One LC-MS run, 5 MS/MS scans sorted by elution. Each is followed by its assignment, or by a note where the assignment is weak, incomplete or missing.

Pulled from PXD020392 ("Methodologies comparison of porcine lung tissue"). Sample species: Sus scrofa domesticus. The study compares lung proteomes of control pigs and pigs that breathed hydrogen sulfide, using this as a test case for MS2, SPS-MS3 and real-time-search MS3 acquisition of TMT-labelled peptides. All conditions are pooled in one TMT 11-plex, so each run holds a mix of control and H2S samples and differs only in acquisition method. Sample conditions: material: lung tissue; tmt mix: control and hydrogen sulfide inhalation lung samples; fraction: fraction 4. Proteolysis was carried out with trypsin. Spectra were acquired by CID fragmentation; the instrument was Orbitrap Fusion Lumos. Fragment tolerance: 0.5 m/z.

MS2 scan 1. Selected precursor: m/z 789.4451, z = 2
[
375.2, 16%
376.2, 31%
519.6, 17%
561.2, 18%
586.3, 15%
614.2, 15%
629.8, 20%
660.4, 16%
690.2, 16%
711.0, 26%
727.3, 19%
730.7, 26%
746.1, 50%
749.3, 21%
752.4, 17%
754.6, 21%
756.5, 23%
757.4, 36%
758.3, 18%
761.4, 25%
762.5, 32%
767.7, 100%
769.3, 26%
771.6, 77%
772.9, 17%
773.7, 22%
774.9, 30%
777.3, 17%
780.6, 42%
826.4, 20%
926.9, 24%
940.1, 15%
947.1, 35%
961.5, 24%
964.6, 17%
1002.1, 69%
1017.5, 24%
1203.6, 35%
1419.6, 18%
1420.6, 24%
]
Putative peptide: (+229.16)-GANAALVVYDVTR
Match probability: 35%
Peak identities: y3 at 375.2, y6 at 752.4, y8 at 964.6, b5 at 614.2, b6 at 727.3, b7 at 826.4, b10 at 1203.6, a5 at 586.3, precursor-H2O 2+ at 780.6

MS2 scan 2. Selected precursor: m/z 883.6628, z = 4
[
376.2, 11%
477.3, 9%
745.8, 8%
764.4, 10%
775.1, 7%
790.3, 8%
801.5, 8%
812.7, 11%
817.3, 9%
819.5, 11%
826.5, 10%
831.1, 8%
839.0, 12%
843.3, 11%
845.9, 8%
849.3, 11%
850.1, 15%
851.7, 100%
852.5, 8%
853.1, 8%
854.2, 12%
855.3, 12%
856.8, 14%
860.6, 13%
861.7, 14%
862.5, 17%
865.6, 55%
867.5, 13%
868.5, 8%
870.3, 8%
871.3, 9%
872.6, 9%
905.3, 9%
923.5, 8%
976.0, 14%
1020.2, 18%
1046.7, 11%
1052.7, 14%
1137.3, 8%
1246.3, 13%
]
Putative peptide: (+229.16)-QGM(+15.99)DLSANQDEETDQETFQLEIDGDTK(+229.16)
Match probability: 60%
Peak identities: y1 at 376.2, y2 at 477.3, y5 at 764.4, b5 at 790.3, y15-H2O 2+ at 976.0

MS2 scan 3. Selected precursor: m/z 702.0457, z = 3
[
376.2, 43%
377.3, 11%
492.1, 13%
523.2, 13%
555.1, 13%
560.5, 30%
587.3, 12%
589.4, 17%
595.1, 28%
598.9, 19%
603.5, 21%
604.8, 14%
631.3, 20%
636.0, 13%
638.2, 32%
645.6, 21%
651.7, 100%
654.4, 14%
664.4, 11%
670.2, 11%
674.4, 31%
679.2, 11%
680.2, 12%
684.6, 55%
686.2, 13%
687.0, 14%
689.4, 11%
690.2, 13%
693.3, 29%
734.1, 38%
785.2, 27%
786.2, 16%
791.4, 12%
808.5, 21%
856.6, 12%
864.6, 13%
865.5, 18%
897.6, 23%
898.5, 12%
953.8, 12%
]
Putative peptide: (+229.16)-YLGPAC(+57.02)DLSLFDFK(+229.16)
Match probability: 90%
Peak identities: y1 at 376.2, y2 at 523.2, y3 at 638.2, y4 at 785.2, y13 2+ at 856.6, b8 2+ at 560.5, b11 2+ at 734.1, y1 iso1 at 377.3, y4 iso1 at 786.2

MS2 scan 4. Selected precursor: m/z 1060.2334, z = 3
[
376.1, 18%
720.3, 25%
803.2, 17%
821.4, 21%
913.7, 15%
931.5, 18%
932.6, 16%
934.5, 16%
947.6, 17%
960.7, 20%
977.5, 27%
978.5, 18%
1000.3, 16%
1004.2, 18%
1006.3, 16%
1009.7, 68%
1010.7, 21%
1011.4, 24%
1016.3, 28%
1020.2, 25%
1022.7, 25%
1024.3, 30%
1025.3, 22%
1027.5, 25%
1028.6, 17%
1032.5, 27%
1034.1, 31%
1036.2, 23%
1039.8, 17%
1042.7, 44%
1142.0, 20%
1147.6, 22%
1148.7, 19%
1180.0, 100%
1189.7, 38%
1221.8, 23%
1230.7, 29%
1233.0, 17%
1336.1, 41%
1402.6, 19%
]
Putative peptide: (+229.16)-GIDIYSVGIGDVDDQQLVQITGTADK(+229.16)
Match probability: 90%
Peak identities: y1 at 376.1, y5 at 720.3, y6 at 821.4, y7 at 934.5, b7 at 977.5, b9 at 1147.6, b17 2+ at 1009.7, b20 2+ at 1180.0, y20-H2O 2+ at 1142.0, y17 2+ or b8-H2O at 1016.3, b25 2+ or y11 at 1402.6, b7 iso1 at 978.5, b9 iso1 at 1148.7

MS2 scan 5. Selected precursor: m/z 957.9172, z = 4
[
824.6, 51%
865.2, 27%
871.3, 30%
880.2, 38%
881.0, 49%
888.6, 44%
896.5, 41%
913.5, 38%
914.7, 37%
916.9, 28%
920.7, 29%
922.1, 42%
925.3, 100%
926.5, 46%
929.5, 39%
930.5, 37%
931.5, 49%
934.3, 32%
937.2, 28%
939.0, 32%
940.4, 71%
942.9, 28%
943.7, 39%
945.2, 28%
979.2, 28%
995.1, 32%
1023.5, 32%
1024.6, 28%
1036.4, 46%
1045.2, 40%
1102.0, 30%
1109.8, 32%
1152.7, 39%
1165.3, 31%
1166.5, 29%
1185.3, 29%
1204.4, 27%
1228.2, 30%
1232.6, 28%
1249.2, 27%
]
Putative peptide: (+229.16)-AVNSLGEATC(+57.02)TAELIVETMEEGEGEGEEEEEEE
Match probability: 60%
Peak identities: y7 at 922.1, y8 at 979.2, y10 at 1165.3, b10 at 1232.6, b18 2+ at 1045.2